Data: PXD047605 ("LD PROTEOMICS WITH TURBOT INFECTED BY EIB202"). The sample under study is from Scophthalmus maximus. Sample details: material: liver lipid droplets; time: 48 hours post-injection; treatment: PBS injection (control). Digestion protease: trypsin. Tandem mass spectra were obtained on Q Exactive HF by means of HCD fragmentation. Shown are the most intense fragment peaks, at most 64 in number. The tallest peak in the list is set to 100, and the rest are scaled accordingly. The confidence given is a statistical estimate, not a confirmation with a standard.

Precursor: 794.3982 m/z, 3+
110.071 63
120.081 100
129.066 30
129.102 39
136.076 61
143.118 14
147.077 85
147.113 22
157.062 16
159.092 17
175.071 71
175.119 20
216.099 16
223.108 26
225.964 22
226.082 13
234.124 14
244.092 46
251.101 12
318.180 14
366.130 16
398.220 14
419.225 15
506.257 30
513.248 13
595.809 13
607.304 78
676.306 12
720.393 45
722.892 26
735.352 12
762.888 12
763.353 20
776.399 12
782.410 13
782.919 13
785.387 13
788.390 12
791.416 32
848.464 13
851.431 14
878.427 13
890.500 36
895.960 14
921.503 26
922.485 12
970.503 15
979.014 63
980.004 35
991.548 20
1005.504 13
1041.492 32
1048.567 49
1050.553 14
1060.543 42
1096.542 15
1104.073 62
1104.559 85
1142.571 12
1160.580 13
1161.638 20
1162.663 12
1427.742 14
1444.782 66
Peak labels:
* 110.071 = imm. H
* 120.081 = imm. F
* 129.102 = y1-H2O+
* 136.076 = imm. Y
* 147.077 = a2+
* 147.113 = y1+
* 157.062 = b2-H2O+
* 159.092 = imm. W
* 175.071 = b2+
* 216.099 = int. GTG
* 223.108 = int. SY-CO
* 244.092 = b3-H2O+
* 251.101 = int. SY
* 318.180 = y3+
* 366.130 = int. SYD
* 398.220 = int. FLH
* 419.225 = y4+
* 506.257 = y5+
* 513.248 = int. DFLH
* 607.304 = y6+
* 720.393 = y7+
* 722.892 = y14++
* 782.410 = y15-H2O++
* 782.919 = y15-NH3++
* 788.390 = precursor-H2O+++
* 791.416 = y15++
* 890.500 = y9+
* 921.503 = y17++
* 970.503 = y18-NH3++
* 979.014 = y18++
* 991.548 = y10+
* 1048.567 = y11+
* 1060.543 = y19++
* 1104.073 = y20++
* 1161.638 = y12+
* 1427.742 = y14-NH3+
* 1444.782 = y14+
Putative peptide: SSSYDFLHPWLGTGLLTSTGNK
Confidence: 99%
Competing matches: none
Elemental formula: C108H161N27O34
Monoisotopic mass: 2380.1699 Da
Precursor error: +1.2 ppm
Bonds covered: 16 of 21
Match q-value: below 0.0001
Observed mass: 2380.173 Da
Residues the ladder does not order: F6-L7, P9-W10, G14-L15, G20-N21